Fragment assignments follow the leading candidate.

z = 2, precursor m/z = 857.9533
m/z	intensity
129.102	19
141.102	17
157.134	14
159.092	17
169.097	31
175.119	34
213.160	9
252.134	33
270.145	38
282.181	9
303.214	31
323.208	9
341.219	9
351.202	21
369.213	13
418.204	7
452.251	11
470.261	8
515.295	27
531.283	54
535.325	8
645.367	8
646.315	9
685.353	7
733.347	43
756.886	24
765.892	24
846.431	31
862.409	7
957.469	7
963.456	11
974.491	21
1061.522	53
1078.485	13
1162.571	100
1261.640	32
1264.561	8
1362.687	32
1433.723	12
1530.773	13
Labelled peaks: 141.10: int(PA-CO) | 157.13: a2 | 169.10: int(PA) | 175.12: y1 | 252.13: int(PAT-H2O) | 270.15: int(PAT) | 282.18: b3 | 369.21: int(PATV) | 418.20: y3 | 470.26: int(PATVT) | 535.33: b6-H2O | 646.32: y5 | 733.35: y6 | 756.89: y14-H2O++ | 765.89: y14++ | 846.43: y7 | 957.47: y8-NH3 | 974.49: y8 | 1061.52: y9 | 1162.57: y10 | 1261.64: y11 | 1362.69: y12 | 1433.72: y13 | 1530.77: y14
Peptide matches:
1. ALPATVTSQISDLQDR [0.99]
Modifications: none
Chemical formula: C72H123N21O27
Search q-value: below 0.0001
Protein: Uncharacterized protein (FRAAL0955, Q0RS44)
Position in protein: 104-119
Neutral mass: 1713.892 Da
Residues whose order the peaks leave open: A1-L2, D12-L13, Q14-D15

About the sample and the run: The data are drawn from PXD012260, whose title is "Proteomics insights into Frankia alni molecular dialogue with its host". organism=Frankia alni ACN14a. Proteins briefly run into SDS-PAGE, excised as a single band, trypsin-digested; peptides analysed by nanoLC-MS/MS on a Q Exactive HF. Conditions of this sample: strain: ACN14a. Proteins were proteolysed with trypsin.